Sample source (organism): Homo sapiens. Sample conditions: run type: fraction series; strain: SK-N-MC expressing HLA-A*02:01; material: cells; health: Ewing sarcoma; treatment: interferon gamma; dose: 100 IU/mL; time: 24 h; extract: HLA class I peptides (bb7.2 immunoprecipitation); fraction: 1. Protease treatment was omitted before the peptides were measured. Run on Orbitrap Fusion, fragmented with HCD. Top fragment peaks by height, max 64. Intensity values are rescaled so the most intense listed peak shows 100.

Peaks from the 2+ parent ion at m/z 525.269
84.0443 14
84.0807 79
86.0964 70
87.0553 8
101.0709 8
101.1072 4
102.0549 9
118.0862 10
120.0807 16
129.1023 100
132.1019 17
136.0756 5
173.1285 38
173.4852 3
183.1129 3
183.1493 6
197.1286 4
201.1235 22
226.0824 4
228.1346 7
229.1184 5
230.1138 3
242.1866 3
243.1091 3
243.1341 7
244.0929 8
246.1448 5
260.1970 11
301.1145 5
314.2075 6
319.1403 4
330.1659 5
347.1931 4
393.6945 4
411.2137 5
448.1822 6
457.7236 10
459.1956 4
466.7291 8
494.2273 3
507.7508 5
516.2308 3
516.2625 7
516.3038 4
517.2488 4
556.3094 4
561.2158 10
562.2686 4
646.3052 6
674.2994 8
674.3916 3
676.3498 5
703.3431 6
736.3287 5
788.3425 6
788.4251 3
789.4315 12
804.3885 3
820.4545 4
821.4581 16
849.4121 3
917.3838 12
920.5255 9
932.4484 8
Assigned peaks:
y(1)	118.0862
y(2)	246.1448
y(3)	347.1931
y(4)	494.2273
y(6)	736.3287
y(7)	849.4121
b(2)	201.1235
b(3)	314.2075
b(5)	556.3094
b(6)	703.3431
b(7)	804.3885
b(8)	932.4484
y(2)-H2O	228.1346
y(2)-NH3	229.1184
y(3)-NH3	330.1659
b(2)-H2O	183.1129
a(2)	173.1285
prec-H2O(2+)	516.2625
imm(Q-NH3)	84.0443
imm(L/I)	86.0964
imm(N)	87.0553
imm(Q)	101.0709
Putative peptide: SLINQM(+15.99)TQV
Est. probability: 0.99
Other contenders: n/a
Mods: oxidation on M6
Bonds covered: 6 of 8
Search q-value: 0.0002
Protein match: Inositol polyphosphate-4-phosphatase type I A (INPP4A, Q96PE3)
Measured neutral mass: 1048.523 Da
Residues whose order the peaks leave open: S1-L2, N4-Q5